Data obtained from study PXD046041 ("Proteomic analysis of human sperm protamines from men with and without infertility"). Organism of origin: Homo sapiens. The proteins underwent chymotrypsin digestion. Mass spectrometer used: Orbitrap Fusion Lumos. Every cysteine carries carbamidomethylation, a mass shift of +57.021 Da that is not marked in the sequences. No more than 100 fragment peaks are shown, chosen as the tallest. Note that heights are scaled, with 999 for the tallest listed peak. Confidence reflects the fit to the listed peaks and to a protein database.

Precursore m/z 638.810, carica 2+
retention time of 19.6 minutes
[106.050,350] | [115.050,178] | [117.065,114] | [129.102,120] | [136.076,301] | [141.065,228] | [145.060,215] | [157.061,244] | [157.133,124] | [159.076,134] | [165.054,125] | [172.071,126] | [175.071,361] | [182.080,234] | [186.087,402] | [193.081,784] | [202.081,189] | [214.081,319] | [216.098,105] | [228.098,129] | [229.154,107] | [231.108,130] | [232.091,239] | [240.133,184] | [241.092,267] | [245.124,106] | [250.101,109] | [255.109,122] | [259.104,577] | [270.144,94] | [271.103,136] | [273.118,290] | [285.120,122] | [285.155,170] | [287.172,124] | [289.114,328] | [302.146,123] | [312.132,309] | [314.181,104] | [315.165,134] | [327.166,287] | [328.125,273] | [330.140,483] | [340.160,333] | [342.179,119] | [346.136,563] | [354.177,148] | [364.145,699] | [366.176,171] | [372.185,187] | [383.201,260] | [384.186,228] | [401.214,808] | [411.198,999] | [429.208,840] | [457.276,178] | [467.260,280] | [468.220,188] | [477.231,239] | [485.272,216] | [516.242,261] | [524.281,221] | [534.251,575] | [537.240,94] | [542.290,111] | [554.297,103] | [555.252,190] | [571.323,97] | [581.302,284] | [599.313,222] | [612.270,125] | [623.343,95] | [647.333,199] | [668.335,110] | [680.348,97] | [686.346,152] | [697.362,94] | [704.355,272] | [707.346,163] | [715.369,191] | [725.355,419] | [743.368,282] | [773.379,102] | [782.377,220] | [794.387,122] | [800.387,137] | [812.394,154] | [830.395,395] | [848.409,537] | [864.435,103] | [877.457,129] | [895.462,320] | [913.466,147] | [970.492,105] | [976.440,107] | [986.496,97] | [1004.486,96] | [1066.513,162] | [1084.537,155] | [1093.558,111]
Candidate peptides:
#1 GGASGVGSGLGLGGGSS 99%
Intensity explained: 65% | Cleavages seen: 14 of 16 | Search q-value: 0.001 | Neutral mass: 1275.605 Da | Residues the ladder does not order: G7-S8
Peak annotations: 106.050 y1+, 115.050 b2+, 117.065 int SG-CO, 141.065 int AS-H2O, 145.060 int SG, 159.076 int AS, 172.071 int GGG, 175.071 y2-H2O+, 186.087 b3+, 193.081 y2+, 202.081 int GSG, 216.098 int GAS, 232.091 y3-H2O+, 245.124 a4+, 250.101 y3+, 255.109 b4-H2O+, 259.104 int GGGS, 273.118 b4+, 285.155 int GLGG, 289.114 y4-H2O+, 302.146 a5+, 312.132 b5-H2O+, 315.165 int ASGV, 330.140 b5+, 346.136 y5-H2O+, 364.145 y5+, 401.214 a6+, 411.198 b6-H2O+, 429.208 b6+, 468.220 b7-H2O+, 477.231 y6+, 516.242 y7-H2O+, 534.251 y7+, 555.252 b8-H2O+, 612.270 b9-H2O+, 647.333 y8+, 686.346 y9-H2O+, 704.355 y9+, 715.369 a10+, 725.355 b10-H2O+, 743.368 b10+, 773.379 y10-H2O+, 782.377 b11-H2O+, 800.387 b11+, 830.395 y11-H2O+, 848.409 y11+, 895.462 b12-H2O+, 913.466 b12+, 970.492 b13+, 986.496 y13-H2O+, 1084.537 b15+